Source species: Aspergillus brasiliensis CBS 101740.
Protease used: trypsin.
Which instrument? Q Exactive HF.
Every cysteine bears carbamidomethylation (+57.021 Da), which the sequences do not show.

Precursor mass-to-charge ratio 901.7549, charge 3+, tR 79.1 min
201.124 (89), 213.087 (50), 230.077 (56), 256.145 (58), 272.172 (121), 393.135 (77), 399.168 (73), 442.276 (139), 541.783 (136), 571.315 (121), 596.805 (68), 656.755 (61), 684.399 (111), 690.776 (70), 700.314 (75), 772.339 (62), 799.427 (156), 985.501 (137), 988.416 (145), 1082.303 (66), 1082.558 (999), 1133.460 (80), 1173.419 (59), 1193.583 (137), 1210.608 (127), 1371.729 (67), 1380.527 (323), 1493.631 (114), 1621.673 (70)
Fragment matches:
* 272.172 = y2
* 442.276 = y4
* 571.315 = y5
* 684.399 = y6
* 799.427 = y7
* 985.501 = y8
* 1082.558 = y9
* 541.783 = y9++
* 1210.608 = y10
* 772.339 = b6
* 988.416 = b8
* 1380.527 = b11
* 690.776 = b11++
* 1493.631 = b12
* 1621.673 = b13
* 1193.583 = y10-NH3
* 596.805 = y10-H2O++
* 1133.460 = b9-H2O
* 230.077 = internal-ND
Candidates, best first:
1. YIHGWDESYNDIQPWDIEGLPR (99%)
Formula: C124H171N31O38; Calculated mass: 2702.2401 Da; Mass error: +1.0 ppm; Matched intensity: 82%; Bond coverage: 11 of 21; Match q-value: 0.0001; Protein match: Pyruvate decarboxylase (ASPBRDRAFT_116396, A0A1L9UWP5); Protein positions: 486-507; Taxon: Aspergillus brasiliensis; Observed mass: 2702.243 Da